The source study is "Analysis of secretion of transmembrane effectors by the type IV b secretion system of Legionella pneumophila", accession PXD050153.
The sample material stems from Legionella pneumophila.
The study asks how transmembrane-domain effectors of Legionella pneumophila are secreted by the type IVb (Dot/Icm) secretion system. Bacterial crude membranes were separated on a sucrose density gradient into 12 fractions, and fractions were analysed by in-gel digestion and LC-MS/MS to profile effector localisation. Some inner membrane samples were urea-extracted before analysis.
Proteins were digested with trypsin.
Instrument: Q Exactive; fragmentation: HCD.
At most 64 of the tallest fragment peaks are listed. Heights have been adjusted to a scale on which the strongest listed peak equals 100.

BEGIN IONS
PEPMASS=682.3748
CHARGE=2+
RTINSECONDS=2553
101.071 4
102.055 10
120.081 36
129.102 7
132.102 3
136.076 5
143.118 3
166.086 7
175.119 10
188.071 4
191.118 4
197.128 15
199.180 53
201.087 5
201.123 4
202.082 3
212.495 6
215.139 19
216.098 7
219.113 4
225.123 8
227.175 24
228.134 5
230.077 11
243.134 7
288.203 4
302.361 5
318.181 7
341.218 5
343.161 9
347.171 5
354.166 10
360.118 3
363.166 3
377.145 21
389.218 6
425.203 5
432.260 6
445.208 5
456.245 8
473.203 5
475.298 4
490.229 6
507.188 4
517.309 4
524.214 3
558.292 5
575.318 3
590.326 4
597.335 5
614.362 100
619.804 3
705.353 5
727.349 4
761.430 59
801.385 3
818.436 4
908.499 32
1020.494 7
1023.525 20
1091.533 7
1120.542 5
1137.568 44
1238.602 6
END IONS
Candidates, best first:
* LLNDFFPTQIR (99%)
Modifications: none | Calculated mass: 1362.7296 Da | Cleavages seen: 8 of 10 | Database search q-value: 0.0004
Annotation:
immonium Q 101.071
immonium F 120.081
y1 175.119
a2 199.180
internal ND-CO 202.082
b2 227.175
internal LN 228.134
internal ND 230.077
y2 288.203
b3 341.218
internal LND 343.161
internal NDF 377.145
b4 456.245
internal LNDF 490.229
y4 517.309
internal NDFF 524.214
y5-NH3 597.335
y5 614.362
y6 761.430
y7 908.499
y8 1023.525
y9-NH3 1120.542
y9 1137.568
Apparently also in the isolation window: ELEAFSQFASDLDDATRK [z=3] - b2 243.134, y4 475.298, y5 590.326, y6 705.353, y7 818.436, y9 1020.494, y10 1091.533, y11 1238.602